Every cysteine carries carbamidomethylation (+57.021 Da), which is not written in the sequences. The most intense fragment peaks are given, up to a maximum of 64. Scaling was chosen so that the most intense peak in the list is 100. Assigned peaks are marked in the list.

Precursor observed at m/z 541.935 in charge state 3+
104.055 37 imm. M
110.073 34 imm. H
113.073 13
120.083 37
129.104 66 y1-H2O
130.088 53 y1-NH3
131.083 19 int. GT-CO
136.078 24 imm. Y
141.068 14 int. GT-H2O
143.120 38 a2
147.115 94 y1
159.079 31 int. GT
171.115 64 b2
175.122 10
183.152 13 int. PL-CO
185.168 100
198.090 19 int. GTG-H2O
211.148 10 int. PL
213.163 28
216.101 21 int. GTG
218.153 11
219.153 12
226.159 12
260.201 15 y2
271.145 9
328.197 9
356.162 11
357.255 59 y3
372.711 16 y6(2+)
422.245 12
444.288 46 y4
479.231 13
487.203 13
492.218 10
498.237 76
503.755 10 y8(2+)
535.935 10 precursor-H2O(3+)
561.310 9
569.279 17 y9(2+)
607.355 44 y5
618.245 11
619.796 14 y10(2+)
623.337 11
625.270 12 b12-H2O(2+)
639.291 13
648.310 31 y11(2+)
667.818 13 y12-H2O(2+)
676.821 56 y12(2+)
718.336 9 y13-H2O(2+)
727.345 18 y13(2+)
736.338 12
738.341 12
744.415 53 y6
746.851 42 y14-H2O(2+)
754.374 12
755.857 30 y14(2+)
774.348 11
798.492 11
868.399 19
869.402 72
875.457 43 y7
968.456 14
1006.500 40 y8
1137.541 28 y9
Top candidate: LGTGGTMMMHYSPLK
Confidence in the match: 0.99
Could also be: none found
PTMs: none; Monoisotopic mass: 1622.7619 Da; Order not fixed by the main ion series: none

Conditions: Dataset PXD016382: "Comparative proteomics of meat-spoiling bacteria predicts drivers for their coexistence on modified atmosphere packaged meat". Experimental condition: material: bacterial cells; medium: meat simulation medium; time: exponential growth phase. The proteins were cleaved with trypsin. Precursors were fragmented using HCD; instrument: Q Exactive HF-X.